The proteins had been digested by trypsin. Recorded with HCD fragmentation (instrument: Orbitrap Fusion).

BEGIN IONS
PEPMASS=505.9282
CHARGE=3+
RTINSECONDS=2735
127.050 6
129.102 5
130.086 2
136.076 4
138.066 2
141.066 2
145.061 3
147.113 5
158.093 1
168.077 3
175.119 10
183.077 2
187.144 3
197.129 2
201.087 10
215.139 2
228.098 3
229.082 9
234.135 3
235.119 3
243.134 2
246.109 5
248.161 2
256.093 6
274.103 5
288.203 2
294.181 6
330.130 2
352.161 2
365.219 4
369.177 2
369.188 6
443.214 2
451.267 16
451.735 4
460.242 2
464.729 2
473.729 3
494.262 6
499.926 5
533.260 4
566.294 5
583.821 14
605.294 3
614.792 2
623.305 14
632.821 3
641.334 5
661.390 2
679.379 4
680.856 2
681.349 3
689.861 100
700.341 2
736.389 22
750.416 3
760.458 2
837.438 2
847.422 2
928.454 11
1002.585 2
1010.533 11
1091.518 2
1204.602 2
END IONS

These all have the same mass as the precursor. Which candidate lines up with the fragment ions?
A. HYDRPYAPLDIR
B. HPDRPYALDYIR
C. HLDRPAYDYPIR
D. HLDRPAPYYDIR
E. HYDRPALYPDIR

Candidate B. Matched b and y ions stand at 4 for A, 13 for B, 4 for C, 5 for D and 4 for E.

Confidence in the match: 0.99
Matched peaks: 136.076 is immonium Y; 158.093 is y1-17; 175.119 is y1; 235.119 is b2; 288.203 is y2; 369.188 is internal PDR; 451.267 is y3; 460.242 is y11^3; 499.926 is precursor-18^3; 533.260 is b9^2; 566.294 is y4; 583.821 is y9^2; 614.792 is b10^2; 632.821 is y10-17^2; 641.334 is y10^2; 679.379 is y5; 680.856 is y11-18^2; 681.349 is y11-17^2; 689.861 is y11^2; 700.341 is internal PDRPYA; 750.416 is y6; 1010.533 is y8